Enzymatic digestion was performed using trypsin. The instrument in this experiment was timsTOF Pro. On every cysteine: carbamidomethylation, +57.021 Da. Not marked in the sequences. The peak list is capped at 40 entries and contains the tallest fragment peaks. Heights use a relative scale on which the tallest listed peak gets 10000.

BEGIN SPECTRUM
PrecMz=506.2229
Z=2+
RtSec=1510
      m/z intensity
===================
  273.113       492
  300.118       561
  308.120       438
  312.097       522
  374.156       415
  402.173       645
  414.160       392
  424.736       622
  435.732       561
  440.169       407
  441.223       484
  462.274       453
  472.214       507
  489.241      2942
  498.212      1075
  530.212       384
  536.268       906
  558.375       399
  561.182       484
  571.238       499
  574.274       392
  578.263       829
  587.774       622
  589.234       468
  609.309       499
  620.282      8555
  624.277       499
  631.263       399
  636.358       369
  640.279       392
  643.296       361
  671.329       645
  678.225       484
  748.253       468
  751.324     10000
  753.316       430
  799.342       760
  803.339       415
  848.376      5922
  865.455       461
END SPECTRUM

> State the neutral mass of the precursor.
1010.431 Da, i.e. (m/z − 1.00728) × 2.

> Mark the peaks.
m/z 751.324: y6
m/z 620.282: y5
m/z 848.376: y7
m/z 489.241: y4
m/z 472.214: y4-NH3
m/z 374.156: b3-H2O

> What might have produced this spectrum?
1. YPMMNAER, very high, 99%